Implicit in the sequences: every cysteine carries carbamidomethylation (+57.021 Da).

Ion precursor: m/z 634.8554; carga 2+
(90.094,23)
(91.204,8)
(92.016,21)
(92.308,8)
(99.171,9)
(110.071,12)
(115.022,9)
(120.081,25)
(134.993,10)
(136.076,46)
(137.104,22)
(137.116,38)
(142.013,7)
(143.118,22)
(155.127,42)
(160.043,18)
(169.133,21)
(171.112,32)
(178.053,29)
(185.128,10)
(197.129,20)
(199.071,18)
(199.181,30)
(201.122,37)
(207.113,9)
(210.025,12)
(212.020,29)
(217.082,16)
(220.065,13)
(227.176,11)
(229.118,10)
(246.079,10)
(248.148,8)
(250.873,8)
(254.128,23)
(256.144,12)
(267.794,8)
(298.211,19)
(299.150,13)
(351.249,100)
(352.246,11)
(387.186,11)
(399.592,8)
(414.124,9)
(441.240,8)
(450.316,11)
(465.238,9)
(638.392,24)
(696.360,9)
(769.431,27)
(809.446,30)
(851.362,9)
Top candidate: LGTDLMTSVPVK(+8) (confident, 99%)
Formula: C49[13C]6H97N11[15N]2O18S; Precursor error: +2.0 ppm; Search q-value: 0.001; Source protein: F-box/WD repeat-containing protein 4 (FBXW4, P57775); Residues the ladder does not order: L1-G2, T3-D4, T7-S8, P10-V11
Annotated peaks:
- y1-18, 137.116
- a2, 143.118
- y1, 155.127
- b2, 171.112
- y3, 351.249
- b4, 387.186
- y4, 450.316
- y6, 638.392
- y7, 769.431

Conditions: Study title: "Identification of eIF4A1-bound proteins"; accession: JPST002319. The analysed material came from Homo sapiens. Digestion enzyme: trypsin. Recorded on Q Exactive.